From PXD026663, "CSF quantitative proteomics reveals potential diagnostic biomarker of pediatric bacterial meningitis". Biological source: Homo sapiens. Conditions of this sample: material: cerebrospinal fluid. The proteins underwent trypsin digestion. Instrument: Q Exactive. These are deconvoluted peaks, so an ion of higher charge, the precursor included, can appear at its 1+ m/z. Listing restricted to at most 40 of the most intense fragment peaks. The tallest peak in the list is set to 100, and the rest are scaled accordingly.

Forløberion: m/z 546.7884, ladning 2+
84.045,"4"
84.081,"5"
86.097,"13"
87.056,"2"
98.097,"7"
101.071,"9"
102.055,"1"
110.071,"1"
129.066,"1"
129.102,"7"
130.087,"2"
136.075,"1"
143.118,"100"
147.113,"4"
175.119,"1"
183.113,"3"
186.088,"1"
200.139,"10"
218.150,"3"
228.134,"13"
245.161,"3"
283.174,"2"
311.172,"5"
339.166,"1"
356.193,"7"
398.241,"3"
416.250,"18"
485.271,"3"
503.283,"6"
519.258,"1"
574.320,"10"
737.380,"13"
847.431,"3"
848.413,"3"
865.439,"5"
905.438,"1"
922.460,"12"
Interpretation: [+57.0215]-LGQYASPTAK (confidence 85%)
PTMs: carbamidomethylation on the N-terminus
Theoretical neutral mass: 1091.5611 Da
Backbone bonds with an ion: 8 of 9
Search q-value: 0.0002
Precursor neutral mass: 1091.562 Da
Residues whose order the peaks leave open: P7-T8
Peak assignments: 147.113 = y1, 218.150 = y2, 416.250 = y4, 503.283 = y5, 574.320 = y6, 737.380 = y7, 865.439 = y8, 922.460 = y9, 228.134 = b2, 356.193 = b3, 519.258 = b4, 129.102 = y1-H2O, 130.087 = y1-NH3, 398.241 = y4-H2O, 485.271 = y5-H2O, 847.431 = y8-H2O, 848.413 = y8-NH3, 905.438 = y9-NH3, 339.166 = b3-NH3, 143.118 = a1, 200.139 = a2, 186.088 = int. GQ, 84.045 = imm. Q-NH3, 84.081 = imm. K-NH3, 86.097 = imm. L/I, 101.071 = imm. Q, 136.075 = imm. Y